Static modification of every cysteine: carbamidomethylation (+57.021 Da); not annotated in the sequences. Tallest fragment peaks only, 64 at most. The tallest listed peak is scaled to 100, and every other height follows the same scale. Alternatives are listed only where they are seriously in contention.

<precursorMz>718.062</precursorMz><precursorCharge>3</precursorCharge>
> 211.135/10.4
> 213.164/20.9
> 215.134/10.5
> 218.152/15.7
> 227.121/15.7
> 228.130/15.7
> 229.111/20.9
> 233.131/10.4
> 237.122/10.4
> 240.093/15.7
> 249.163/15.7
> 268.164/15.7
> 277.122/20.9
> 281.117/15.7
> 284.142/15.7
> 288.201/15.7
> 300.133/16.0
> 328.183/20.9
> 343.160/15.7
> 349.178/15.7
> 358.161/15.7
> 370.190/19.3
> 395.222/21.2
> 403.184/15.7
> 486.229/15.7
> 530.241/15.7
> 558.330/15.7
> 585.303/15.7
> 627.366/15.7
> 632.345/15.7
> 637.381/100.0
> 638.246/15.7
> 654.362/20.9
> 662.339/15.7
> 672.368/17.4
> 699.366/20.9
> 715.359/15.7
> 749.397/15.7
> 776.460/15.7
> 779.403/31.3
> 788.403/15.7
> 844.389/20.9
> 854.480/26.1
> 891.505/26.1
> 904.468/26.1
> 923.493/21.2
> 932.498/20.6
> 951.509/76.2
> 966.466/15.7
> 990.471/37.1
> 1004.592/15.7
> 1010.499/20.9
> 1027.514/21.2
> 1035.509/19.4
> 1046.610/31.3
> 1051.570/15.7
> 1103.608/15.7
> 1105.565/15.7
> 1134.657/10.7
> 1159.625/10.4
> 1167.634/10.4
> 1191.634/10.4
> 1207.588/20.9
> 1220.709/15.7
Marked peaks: 284.142 (y5-H2O^2+); 349.178 (y3); 486.229 (y4); 585.303 (y5); 854.480 (y8); 891.505 (y16^2+); 951.509 (y9); 1046.610 (y10-H2O)
Candidate: EQLFTVLEQIPGLVVHSDK
How sure: more likely than not, 65%
Could also be: EQLFTVLEQLPGLVVHSDK [less likely, 20%]
Measured neutral mass: 2151.164 Da

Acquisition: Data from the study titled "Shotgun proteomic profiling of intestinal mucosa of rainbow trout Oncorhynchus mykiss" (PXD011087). The sample was obtained from Oncorhynchus mykiss. Sample details: material: posterior intestinal mucosa; treatment: Yersinia ruckeri biotype 1 (CSF007-82) bath exposure; time: 3 days post exposure; extract: FASP tryptic digest. The proteins had been digested by trypsin. Acquisition instrument: TripleTOF 5600.